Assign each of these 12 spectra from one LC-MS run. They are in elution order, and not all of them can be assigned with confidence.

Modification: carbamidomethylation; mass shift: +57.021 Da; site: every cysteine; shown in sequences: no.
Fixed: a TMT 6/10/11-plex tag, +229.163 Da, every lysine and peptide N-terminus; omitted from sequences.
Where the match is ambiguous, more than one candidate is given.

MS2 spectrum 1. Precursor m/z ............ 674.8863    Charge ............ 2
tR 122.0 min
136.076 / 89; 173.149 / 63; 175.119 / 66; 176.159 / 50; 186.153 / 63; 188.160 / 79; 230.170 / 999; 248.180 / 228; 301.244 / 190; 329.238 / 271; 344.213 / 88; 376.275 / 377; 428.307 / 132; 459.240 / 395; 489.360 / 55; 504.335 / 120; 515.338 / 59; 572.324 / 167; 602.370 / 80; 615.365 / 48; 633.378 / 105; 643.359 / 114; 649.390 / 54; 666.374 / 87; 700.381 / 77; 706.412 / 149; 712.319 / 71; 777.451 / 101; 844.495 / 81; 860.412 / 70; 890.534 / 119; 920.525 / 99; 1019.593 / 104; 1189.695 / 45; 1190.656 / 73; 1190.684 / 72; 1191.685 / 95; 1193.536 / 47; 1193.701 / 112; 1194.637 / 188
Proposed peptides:
* NDLAGCIK: 0.99
Mods: only the fixed ones
Theoretical neutral mass: 1347.7586 Da
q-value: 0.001
Neutral mass: 1347.758 Da
Labelled peaks: 230.170 (whole tag), 344.213 (b1), 376.275 (y1), 459.240 (b2), 489.360 (y2), 572.324 (b3), 615.365 (a4), 643.359 (b4), 649.390 (y3), 666.374 (prec-NH3²⁺), 700.381 (b5), 706.412 (y4), 777.451 (y5), 860.412 (b6), 890.534 (y6)

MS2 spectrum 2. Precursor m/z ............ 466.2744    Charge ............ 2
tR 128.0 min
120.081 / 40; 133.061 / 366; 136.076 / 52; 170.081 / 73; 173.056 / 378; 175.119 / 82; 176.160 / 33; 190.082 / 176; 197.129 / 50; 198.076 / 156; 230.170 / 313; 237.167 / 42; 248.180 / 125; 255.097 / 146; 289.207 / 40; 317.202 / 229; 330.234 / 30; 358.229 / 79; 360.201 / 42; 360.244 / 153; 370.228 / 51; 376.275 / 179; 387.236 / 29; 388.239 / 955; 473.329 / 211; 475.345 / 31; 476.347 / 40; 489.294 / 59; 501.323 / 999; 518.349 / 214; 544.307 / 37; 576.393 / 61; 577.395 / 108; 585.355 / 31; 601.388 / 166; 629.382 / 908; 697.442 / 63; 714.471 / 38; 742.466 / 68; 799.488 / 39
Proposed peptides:
* SAIQLGN: 0.98
Mods: only the fixed ones
Theoretical neutral mass: 930.5337 Da
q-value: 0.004
Neutral mass: 930.534 Da
Labelled peaks: 133.061 (y1), 173.056 (y2-NH3), 190.082 (y2), 230.170 (whole tag), 289.207 (a1), 317.202 (b1), 360.244 (a2), 370.228 (b2-H2O), 388.239 (b2), 473.329 (a3), 501.323 (b3), 544.307 (y5), 601.388 (a4), 629.382 (b4), 714.471 (a5), 742.466 (b5), 799.488 (b6)

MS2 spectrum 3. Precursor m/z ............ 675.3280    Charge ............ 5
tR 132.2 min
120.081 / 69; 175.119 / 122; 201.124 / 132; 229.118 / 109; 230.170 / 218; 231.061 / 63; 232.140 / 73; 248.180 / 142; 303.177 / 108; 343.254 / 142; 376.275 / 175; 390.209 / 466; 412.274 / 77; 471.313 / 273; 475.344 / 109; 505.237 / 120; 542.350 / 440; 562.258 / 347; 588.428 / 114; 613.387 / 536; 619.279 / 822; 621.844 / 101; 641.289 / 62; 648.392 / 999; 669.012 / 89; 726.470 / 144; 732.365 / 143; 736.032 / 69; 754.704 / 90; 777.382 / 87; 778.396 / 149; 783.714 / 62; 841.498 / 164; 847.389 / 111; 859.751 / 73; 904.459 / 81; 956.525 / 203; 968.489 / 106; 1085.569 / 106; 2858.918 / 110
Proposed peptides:
* LQAALDDEEAGGRPAMEP(ox)GNGSLDLGGDSAGR at M+1: 0.65
* LQAALDDEEAGGRPAM(ox)EPGNGSLDLGGDSAGR at M+1: 0.30
The site of the modification is ambiguous.
Neutral mass: 3371.604 Da (M+1 peak)
Labelled peaks, taking the likeliest candidate: 175.119 (y1), 201.124 (internal SL), 229.118 (internal LD), 230.170 (whole tag), 231.061 (internal DD), 232.140 (y2), 303.177 (y3), 343.254 (b1), 390.209 (y4), 471.313 (b2), 505.237 (y5), 542.350 (b3), 562.258 (y6), 613.387 (b4), 619.279 (y7), 726.470 (b5), 732.365 (y8), 778.396 (b13²⁺), 841.498 (b6), 847.389 (y9), 956.525 (b7), 1085.569 (b8)

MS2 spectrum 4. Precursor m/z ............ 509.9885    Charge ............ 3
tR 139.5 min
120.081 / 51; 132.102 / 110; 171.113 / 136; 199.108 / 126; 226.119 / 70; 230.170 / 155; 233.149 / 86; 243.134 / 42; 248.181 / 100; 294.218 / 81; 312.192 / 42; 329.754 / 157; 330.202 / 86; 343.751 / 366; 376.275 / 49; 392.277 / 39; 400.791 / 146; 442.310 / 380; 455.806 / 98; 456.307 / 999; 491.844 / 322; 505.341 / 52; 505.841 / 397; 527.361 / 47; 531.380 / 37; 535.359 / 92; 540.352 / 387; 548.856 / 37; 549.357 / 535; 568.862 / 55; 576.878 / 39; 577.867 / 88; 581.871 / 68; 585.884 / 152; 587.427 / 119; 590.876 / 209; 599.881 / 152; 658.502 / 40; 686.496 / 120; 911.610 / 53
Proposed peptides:
* KVPQVSTPTL: 0.99
Mods: only the fixed ones
Theoretical neutral mass: 1526.9438 Da
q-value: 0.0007
Neutral mass: 1526.944 Da
Labelled peaks: 132.102 (y1), 171.113 (internal TP-CO), 199.108 (internal TP), 226.119 (internal PQ), 230.170 (whole tag), 233.149 (y2), 294.218 (b1²⁺), 312.192 (y3-H2O), 330.202 (y3), 343.751 (b2²⁺), 392.277 (b3²⁺), 456.307 (b4²⁺), 505.841 (b5²⁺), 540.352 (b6-H2O²⁺), 549.357 (b6²⁺), 587.427 (b1), 590.876 (b7-H2O²⁺), 599.881 (b7²⁺), 658.502 (a2), 686.496 (b2), 911.610 (b4)

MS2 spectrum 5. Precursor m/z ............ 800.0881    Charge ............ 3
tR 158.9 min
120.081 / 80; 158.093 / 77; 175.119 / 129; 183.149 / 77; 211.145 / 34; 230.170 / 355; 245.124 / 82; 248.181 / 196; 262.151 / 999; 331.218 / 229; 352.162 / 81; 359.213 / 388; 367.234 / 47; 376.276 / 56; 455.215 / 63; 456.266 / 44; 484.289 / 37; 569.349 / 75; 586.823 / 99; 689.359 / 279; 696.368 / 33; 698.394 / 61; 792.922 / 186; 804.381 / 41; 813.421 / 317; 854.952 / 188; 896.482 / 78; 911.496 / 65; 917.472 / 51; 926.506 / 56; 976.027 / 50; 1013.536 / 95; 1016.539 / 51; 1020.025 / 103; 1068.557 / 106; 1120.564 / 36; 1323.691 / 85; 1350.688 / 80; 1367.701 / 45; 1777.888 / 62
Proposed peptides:
* EPIEDLSPDRVLDLQADSR at M+1: 0.99
Mods: only the fixed ones
Theoretical neutral mass: 2396.2386 Da
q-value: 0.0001
Neutral mass: 2397.242 Da (M+1 peak)
Labelled peaks: 158.093 (y1-NH3), 175.119 (y1), 183.149 (internal PI-CO), 211.145 (internal PI), 230.170 (whole tag), 245.124 (y2-NH3), 262.151 (y2), 331.218 (a1), 359.213 (b1), 455.215 (internal PIED), 456.266 (b2), 484.289 (internal DRVL), 569.349 (b3), 586.823 (y10²⁺), 689.359 (y6), 696.368 (internal PDRVLD), 698.394 (b4), 792.922 (y14²⁺), 804.381 (y7), 813.421 (b5), 854.952 (b13²⁺), 911.496 (b14²⁺), 917.472 (y8), 926.506 (b6), 1013.536 (b7), 1016.539 (y9), 1020.025 (y18²⁺), 1068.557 (b17²⁺), 1367.701 (y12-NH3)

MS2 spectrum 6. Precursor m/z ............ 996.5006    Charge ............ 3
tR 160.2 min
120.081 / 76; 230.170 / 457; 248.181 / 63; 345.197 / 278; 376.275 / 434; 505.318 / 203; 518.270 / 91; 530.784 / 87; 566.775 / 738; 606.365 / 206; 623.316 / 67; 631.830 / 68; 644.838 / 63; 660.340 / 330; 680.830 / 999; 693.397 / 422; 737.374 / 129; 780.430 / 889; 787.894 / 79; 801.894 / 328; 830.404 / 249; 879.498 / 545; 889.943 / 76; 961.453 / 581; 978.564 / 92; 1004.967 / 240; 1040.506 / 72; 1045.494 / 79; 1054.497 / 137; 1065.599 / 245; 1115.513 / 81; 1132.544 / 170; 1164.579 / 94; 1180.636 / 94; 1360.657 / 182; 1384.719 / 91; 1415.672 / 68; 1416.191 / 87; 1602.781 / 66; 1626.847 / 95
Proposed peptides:
* DLSDRSNDIDLEGFDSVVSSTEK at M+1: 0.99
Mods: only the fixed ones
Theoretical neutral mass: 2985.4820 Da
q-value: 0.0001
Neutral mass: 2986.480 Da (M+1 peak)
Labelled peaks: 120.081 (Imm-F), 230.170 (whole tag), 345.197 (b1), 376.275 (y1), 505.318 (y2), 566.775 (b8²⁺), 606.365 (y3), 623.316 (b9²⁺), 660.340 (b4), 680.830 (b10²⁺), 693.397 (y4), 737.374 (b11²⁺), 780.430 (y5), 801.894 (b12²⁺), 830.404 (b13²⁺), 879.498 (y6), 961.453 (b15²⁺), 978.564 (y7), 1004.967 (b16²⁺), 1045.494 (b17-H2O²⁺), 1054.497 (b17²⁺), 1065.599 (y8), 1115.513 (b8-NH3), 1132.544 (b8), 1360.657 (b10), 1384.719 (y11), 1602.781 (b12), 1626.847 (y13)

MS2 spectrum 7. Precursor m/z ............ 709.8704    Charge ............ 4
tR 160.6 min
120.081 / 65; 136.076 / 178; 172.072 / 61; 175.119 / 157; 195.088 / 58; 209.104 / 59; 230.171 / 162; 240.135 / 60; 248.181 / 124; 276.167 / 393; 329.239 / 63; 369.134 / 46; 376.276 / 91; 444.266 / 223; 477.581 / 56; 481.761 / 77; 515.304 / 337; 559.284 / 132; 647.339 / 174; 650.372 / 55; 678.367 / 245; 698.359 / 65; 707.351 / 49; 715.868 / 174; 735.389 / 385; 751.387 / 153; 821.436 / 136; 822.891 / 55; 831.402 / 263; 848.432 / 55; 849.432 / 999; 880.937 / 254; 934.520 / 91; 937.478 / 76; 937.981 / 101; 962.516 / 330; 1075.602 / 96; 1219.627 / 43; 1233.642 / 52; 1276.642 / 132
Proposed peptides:
* VDAYGNLLVCAHGFNFIRGPETR at M+1: 0.99
Mods: only the fixed ones
Theoretical neutral mass: 2834.4489 Da
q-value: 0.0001
Neutral mass: 2835.452 Da (M+1 peak)
Labelled peaks: 120.081 (Imm-F), 136.076 (Imm-Y), 172.072 (internal GN), 175.119 (y1), 195.088 (internal HG), 209.104 (internal AH), 230.171 (whole tag), 276.167 (y2), 329.239 (b1), 369.134 (internal CAH), 444.266 (b2), 477.581 (y12³⁺), 515.304 (b3), 559.284 (y5), 647.339 (y11²⁺), 650.372 (a4), 678.367 (b4), 698.359 (y6-NH3), 707.351 (y12-NH3²⁺), 715.868 (y12²⁺), 735.389 (b5), 751.387 (y13²⁺), 821.436 (a6), 822.891 (y14-NH3²⁺), 831.402 (y14²⁺), 849.432 (b6), 880.937 (y15²⁺), 934.520 (a7), 937.478 (y16²⁺), 937.981 (y16²⁺ isotope), 962.516 (b7), 1075.602 (b8), 1219.627 (y10-NH3), 1276.642 (y11-NH3)

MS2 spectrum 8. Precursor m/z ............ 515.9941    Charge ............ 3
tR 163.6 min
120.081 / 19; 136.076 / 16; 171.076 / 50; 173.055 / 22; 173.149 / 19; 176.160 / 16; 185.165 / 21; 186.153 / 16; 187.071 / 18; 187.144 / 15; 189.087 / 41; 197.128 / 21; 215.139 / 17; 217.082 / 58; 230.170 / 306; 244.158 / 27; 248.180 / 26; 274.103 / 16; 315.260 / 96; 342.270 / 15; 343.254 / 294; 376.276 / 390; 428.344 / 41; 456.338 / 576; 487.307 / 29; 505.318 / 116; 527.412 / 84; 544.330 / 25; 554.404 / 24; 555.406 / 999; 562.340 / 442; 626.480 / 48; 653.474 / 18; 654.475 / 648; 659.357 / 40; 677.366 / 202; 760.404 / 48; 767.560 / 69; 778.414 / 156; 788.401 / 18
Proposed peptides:
* ILVVITDGEK at M+1: 0.99
Mods: only the fixed ones
Theoretical neutral mass: 1543.9591 Da
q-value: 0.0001
Neutral mass: 1544.960 Da (M+1 peak)
Labelled peaks: 173.055 (internal DG), 187.071 (internal GE), 187.144 (internal IT-CO), 189.087 (internal TD-CO), 197.128 (internal IT-H2O), 215.139 (internal IT), 217.082 (internal TD), 230.170 (whole tag), 244.158 (y2-H2O²⁺), 274.103 (internal TDG), 315.260 (a1), 343.254 (b1), 376.276 (y1), 428.344 (a2), 456.338 (b2), 487.307 (y2-H2O), 505.318 (y2), 527.412 (a3), 544.330 (y3-H2O), 555.406 (b3), 562.340 (y3), 626.480 (a4), 654.475 (b4), 659.357 (y4-H2O), 677.366 (y4), 760.404 (y5-H2O), 767.560 (b5), 778.414 (y5)

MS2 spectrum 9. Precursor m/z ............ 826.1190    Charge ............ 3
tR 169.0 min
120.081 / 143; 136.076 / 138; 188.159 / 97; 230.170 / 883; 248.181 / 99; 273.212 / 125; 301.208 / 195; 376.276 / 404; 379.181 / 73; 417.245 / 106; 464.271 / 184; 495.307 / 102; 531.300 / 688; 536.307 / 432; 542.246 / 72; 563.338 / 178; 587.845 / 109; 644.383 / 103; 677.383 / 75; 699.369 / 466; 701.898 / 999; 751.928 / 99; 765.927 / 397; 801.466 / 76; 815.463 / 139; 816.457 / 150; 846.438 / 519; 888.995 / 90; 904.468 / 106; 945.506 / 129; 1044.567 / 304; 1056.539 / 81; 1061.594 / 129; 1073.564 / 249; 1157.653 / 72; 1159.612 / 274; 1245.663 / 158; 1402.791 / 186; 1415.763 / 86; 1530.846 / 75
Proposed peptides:
* AYVNRLDLLDQVFYCK at M+1: 0.99
Mods: only the fixed ones
Theoretical neutral mass: 2474.3397 Da
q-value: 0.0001
Neutral mass: 2475.335 Da (M+1 peak)
Labelled peaks: 120.081 (Imm-F), 136.076 (Imm-Y), 230.170 (whole tag), 273.212 (a1), 301.208 (b1), 376.276 (y1), 417.245 (b5²⁺), 464.271 (b2), 531.300 (b7²⁺), 536.307 (y2), 563.338 (b3), 587.845 (b8²⁺), 644.383 (b9²⁺), 677.383 (b4), 699.369 (y3), 701.898 (b10²⁺), 765.927 (b11²⁺), 815.463 (b12²⁺), 816.457 (b5-NH3), 846.438 (y4), 888.995 (b13²⁺), 945.506 (y5), 1044.567 (b7-NH3), 1056.539 (y6-NH3), 1061.594 (b7), 1073.564 (y6), 1157.653 (b8-NH3), 1402.791 (b10), 1530.846 (b11)

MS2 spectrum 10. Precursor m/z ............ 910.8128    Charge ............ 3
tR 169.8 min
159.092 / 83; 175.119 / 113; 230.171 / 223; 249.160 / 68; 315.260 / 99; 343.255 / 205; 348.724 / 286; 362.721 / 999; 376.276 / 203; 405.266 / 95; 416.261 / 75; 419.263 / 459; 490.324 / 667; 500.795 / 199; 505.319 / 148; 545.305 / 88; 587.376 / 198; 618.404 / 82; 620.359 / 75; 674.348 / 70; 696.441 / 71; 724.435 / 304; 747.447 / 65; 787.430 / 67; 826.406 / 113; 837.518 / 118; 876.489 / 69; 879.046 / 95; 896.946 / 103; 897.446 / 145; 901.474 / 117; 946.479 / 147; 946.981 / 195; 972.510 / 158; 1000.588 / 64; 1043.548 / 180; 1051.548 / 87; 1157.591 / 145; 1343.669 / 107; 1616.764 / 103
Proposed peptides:
* IFPHLYLGSEWNAANLEELQR at M+1: 0.99
Mods: only the fixed ones
Theoretical neutral mass: 2728.4176 Da
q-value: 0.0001
Neutral mass: 2729.417 Da (M+1 peak)
Labelled peaks: 159.092 (Imm-W), 175.119 (y1), 230.171 (whole tag), 315.260 (a1), 343.255 (b1), 362.721 (b4²⁺), 416.261 (y3), 419.263 (b5²⁺), 490.324 (b2), 500.795 (b6²⁺), 545.305 (y4), 587.376 (b3), 620.359 (b9-H2O²⁺), 674.348 (y5), 696.441 (a4), 724.435 (b4), 787.430 (y6), 837.518 (b5), 901.474 (y7), 972.510 (y8), 1000.588 (b6), 1043.548 (y9), 1157.591 (y10), 1343.669 (y11), 1616.764 (y14)

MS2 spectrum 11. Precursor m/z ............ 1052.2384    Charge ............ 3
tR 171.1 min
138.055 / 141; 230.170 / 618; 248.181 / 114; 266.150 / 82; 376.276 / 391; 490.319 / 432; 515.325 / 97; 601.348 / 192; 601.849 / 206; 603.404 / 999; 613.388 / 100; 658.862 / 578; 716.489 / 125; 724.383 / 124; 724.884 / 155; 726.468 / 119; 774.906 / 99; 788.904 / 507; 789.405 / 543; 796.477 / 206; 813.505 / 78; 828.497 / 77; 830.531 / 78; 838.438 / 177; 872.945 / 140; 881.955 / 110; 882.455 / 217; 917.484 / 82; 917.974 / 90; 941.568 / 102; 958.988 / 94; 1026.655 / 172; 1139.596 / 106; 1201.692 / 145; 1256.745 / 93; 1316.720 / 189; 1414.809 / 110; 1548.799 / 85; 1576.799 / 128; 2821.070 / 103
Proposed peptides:
* RLFAQLAGDDMEVSATELM(ox)NILNK at M+1: 0.90
Mods: oxidation on M19
Theoretical neutral mass: 3152.6616 Da
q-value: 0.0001
Neutral mass: 3153.693 Da (M+1 peak)
Labelled peaks: 230.170 (whole tag), 376.276 (y1), 490.319 (y2), 515.325 (b7²⁺), 601.348 (b9²⁺), 601.849 (b9²⁺ isotope), 603.404 (y3), 658.862 (b10²⁺), 716.489 (y4), 724.383 (b11²⁺), 724.884 (b11²⁺ isotope), 788.904 (b12²⁺), 789.405 (b12²⁺ isotope), 813.505 (y5-NH3), 828.497 (b5-NH3), 830.531 (y5), 838.438 (b13²⁺), 872.945 (b14-H2O²⁺), 881.955 (b14²⁺), 882.455 (b14²⁺ isotope), 958.988 (b16-H2O²⁺), 1026.655 (y7-CH4SO), 1201.692 (b9), 1256.745 (y9-CH4SO), 1316.720 (b10), 1414.809 (y11-CH4SO), 1548.799 (a12), 1576.799 (b12)

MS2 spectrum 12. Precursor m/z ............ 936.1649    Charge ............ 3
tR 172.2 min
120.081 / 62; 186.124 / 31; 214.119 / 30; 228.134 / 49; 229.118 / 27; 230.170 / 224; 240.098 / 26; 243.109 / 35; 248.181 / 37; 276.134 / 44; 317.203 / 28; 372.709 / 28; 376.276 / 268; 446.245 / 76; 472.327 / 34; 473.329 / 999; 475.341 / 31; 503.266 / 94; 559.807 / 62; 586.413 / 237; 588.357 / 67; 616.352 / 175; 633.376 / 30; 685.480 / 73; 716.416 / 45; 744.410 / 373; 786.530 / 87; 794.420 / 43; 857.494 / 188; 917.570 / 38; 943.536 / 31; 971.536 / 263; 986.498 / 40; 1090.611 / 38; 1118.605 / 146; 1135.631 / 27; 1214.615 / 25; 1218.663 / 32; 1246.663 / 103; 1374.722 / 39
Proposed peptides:
* SEGLQLNFQQNVDDAMTVLPK at M+1: 0.98
Mods: only the fixed ones
Theoretical neutral mass: 2804.4784 Da
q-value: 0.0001
Neutral mass: 2805.473 Da (M+1 peak)
Labelled peaks: 120.081 (Imm-F), 186.124 (internal NV-CO), 214.119 (internal NV), 228.134 (internal LN), 230.170 (whole tag), 243.109 (internal QN), 276.134 (internal FQ), 317.203 (b1), 376.276 (y1), 446.245 (b2), 473.329 (y2), 503.266 (b3), 586.413 (y3), 588.357 (a4), 616.352 (b4), 685.480 (y4), 716.416 (a5), 744.410 (b5), 786.530 (y5), 857.494 (b6), 917.570 (y6), 943.536 (a7), 971.536 (b7), 1090.611 (a8), 1118.605 (b8), 1218.663 (y9), 1246.663 (b9), 1374.722 (b10)

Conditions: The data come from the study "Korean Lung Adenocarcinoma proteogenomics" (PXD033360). Organism of origin: Homo sapiens. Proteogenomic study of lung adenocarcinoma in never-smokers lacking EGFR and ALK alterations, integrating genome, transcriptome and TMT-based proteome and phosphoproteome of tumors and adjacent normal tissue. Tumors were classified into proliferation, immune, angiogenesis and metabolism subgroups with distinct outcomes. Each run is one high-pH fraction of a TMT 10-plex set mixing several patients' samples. The sample: material: lung tissue; clinical group: never-smoker lung adenocarcinoma without EGFR or ALK alteration; extract: tryptic peptides, high-pH reversed-phase fraction, global proteome; fraction: 18. Cleavage enzyme: trypsin. Note that the data were acquired on Q Exactive with HCD fragmentation.